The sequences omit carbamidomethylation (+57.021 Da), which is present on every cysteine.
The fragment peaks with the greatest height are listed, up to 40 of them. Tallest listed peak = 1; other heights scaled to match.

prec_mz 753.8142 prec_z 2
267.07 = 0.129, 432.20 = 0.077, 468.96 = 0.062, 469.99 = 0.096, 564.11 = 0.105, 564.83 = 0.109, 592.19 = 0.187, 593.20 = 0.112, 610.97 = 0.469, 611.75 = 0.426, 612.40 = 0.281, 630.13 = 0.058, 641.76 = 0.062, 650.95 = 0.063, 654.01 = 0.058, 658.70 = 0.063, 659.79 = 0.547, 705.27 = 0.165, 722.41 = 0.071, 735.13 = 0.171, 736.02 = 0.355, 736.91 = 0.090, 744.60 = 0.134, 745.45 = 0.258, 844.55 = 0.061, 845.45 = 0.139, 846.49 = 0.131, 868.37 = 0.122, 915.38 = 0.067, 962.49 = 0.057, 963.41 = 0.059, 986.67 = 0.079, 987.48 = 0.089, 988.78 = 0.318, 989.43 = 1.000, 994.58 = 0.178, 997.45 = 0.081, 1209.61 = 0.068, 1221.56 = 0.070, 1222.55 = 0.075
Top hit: TSSSM[+15.9949]EYICAADR (99%)
Mods: oxidation on M5
Monoisotopic mass: 1505.6126 Da
Mass error: +0.8 ppm
Intensity explained: 21%
Bond coverage: 6 of 12
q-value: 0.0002
Source protein: Pherophorin domain-containing protein (CHLRE_14g612633v5, A0A2K3CXE4)
Protein's organism: Chlamydomonas reinhardtii
Peak labels: 432.20 (y4), 592.19 (y5), 650.95 (y11-H2O++), 659.79 (y11++), 705.27 (y6), 744.60 (precursor-H2O++), 868.37 (y7), 915.38 (b8), 997.45 (y8)

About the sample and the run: Biological source: Chlamydomonas reinhardtii. Sample details: run type: fraction series; strain: UTEX 2337 (cell wall-less); material: whole cells; extract: nuclear extract (CelLytic PN kit); method: size exclusion fractionation (BioSep-SEC-s4000), Orbitrap Fusion; fraction: 14. Proteins were cut into peptides with trypsin. Fragments were measured at unit resolution, so match them within 0.5 m/z.